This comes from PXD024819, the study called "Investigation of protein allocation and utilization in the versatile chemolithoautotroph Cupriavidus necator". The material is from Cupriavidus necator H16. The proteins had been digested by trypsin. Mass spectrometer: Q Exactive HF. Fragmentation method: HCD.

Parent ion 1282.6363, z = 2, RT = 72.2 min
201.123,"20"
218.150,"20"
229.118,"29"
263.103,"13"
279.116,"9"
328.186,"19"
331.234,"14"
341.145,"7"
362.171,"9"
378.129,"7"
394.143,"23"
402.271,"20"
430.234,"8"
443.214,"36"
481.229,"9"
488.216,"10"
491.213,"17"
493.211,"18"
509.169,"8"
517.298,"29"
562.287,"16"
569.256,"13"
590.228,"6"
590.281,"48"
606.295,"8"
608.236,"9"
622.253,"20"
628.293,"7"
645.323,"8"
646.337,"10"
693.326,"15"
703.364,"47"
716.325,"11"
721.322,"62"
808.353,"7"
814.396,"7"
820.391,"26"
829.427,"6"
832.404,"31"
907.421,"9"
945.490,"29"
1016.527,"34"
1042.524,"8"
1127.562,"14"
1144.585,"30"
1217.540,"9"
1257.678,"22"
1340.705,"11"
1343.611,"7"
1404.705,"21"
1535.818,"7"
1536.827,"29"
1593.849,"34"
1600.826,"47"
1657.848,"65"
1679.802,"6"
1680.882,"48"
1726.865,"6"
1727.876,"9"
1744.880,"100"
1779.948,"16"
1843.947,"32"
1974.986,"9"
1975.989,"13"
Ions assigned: 218.150 (y2); 331.234 (y3); 402.271 (y4); 517.298 (y5); 646.337 (y6); 703.364 (y7); 832.404 (y8); 945.490 (y9); 1016.527 (y10); 1144.585 (y11); 1257.678 (y12); 1404.705 (y13); 1600.826 (y15); 1657.848 (y16); 829.427 (y16^2); 1744.880 (y17); 1843.947 (y18); 1974.986 (y19); 229.118 (b2); 328.186 (b3); 443.214 (b4); 590.281 (b5); 721.322 (b6); 820.391 (b7); 907.421 (b8); 814.396 (y8-18); 1127.562 (y11-17); 1340.705 (y13-64); 1536.827 (y15-64); 1593.849 (y16-64); 1680.882 (y17-64); 1726.865 (y17-18); 1779.948 (y18-64); 201.123 (a2); 562.287 (a5); 693.326 (a6); 263.103 (internal-DF); 279.116 (internal-FM); 362.171 (internal-VDF); 394.143 (internal-DFM); 493.211 (internal-VDFM); 1727.876 (y17-18 iso1); 1975.989 (y19 iso1)
Candidates, best first:
1. DLVDFMVSGPVM(+15.99)IQALEGEN(+0.98)AIAK - high
Formula: C112H182N26O38S2
Monoisotopic mass: 2563.2550 Da
Share of listed intensity explained: 85%
Backbone bonds with an ion: 20 of 23
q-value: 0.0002
Stretches of unproven order: D1-L2, P10-V11, A23-K24